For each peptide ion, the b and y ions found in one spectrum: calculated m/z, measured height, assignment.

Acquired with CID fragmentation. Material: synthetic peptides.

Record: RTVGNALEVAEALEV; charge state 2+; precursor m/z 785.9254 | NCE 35
247.129 -> I=2 <y2+>
357.224 -> I=2 <b3+>
360.213 -> I=3 <y3+>
431.250 -> I=3 <y4+>
470.764 -> I=2 <b9++>
506.283 -> I=4 <b10++>
528.289 -> I=2 <b5+>
560.293 -> I=4 <y5+>
570.804 -> I=17 <b11++>
599.326 -> I=4 <b6+>
606.323 -> I=66 <b12++>
631.330 -> I=8 <y6+>
662.865 -> I=40 <b13++>
712.410 -> I=9 <b7+>
727.386 -> I=100 <b14++>
730.398 -> I=5 <y7+>
841.453 -> I=14 <b8+>
859.441 -> I=3 <y8+>
940.521 -> I=26 <b9+>
972.525 -> I=1 <y9+>
1011.558 -> I=17 <b10+>
1140.601 -> I=19 <b11+>
1211.638 -> I=18 <b12+>
1324.722 -> I=20 <b13+>

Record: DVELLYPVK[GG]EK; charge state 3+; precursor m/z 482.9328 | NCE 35
215.103 -> I=22 <b2+>
276.155 -> I=2 <y2+>
344.145 -> I=6 <b3+>
357.711 -> I=66 <y5++>
439.243 -> I=27 <y6++>
457.229 -> I=12 <b4+>
495.785 -> I=8 <y7++>
518.293 -> I=14 <y3+>
552.327 -> I=19 <y8++>
570.313 -> I=18 <b5+>
586.322 -> I=1 <b9++>
616.848 -> I=100 <y9++>
617.362 -> I=84 <y4+>
714.414 -> I=33 <y5+>
733.377 -> I=11 <b6+>
830.429 -> I=1 <b7+>
877.478 -> I=5 <y6+>
990.562 -> I=1 <y7+>

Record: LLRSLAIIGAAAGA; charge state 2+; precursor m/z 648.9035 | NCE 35
218.114 -> I=5 <y3+>
289.151 -> I=8 <y4+>
360.188 -> I=3 <y5+>
383.277 -> I=4 <b3+>
384.261 -> I=4 <b7++>
417.209 -> I=23 <y6+>
440.803 -> I=3 <b8++>
469.313 -> I=5 <b9++>
470.309 -> I=2 <b4+>
504.832 -> I=18 <b10++>
530.293 -> I=36 <y7+>
535.819 -> I=3 <y12++>
540.350 -> I=91 <b11++>
575.869 -> I=100 <b12++>
583.393 -> I=17 <b5+>
592.362 -> I=3 <y13++>
604.380 -> I=65 <b13++>
654.430 -> I=10 <b6+>
714.414 -> I=6 <y9+>
767.514 -> I=49 <b7+>
827.499 -> I=2 <y10+>
880.598 -> I=59 <b8+>
914.531 -> I=2 <y11+>
937.619 -> I=7 <b9+>
1008.656 -> I=28 <b10+>
1070.632 -> I=2 <y12+>
1079.693 -> I=24 <b11+>
1150.731 -> I=2 <b12+>